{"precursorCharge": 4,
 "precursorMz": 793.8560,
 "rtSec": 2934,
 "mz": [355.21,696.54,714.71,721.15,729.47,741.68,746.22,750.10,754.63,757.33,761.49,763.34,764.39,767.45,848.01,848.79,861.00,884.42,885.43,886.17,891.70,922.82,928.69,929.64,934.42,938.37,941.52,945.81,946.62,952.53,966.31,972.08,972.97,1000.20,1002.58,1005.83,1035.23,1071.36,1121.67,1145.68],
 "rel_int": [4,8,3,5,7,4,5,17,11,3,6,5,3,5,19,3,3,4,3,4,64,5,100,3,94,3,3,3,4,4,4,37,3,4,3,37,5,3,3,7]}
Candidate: SATIQMNNATHLQERDEEYGYEC(+57.02)LDGK
Reliability: secure
Modifications: carbamidomethylation on C23; Theoretical neutral mass: 3171.3873 Da; Intensity explained: 56%; Cleavages seen: 10 of 26; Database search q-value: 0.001; Neutral mass: 3171.395 Da; Stretches of unproven order: S1-A2, M6-N7, N8-A9, T10-H11, Q13-G20, E22-K27
Assigned peaks: 696.54 b13-H2O^2+, 721.15 y6, 746.22 b7, 848.01 y21^3+ or b15^2+, 884.42 y7, 885.43 y7 isotope, 891.70 y22^3+, 934.42 y23^3+, 945.81 y15^2+, 972.08 y24^3+, 1002.58 y16^2+, 1005.83 y25^3+, 1121.67 y18^2+

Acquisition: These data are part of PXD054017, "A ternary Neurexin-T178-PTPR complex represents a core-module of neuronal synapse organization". Organisms in this study: Mus musculus and Rattus norvegicus. Recorded for this sample: material: brain membrane fraction; treatment: affinity purification with anti-GBRA1; method: Orbitrap Elite, CID top10. Protease used: trypsin. MS2 resolution: low (0.5 m/z tolerance).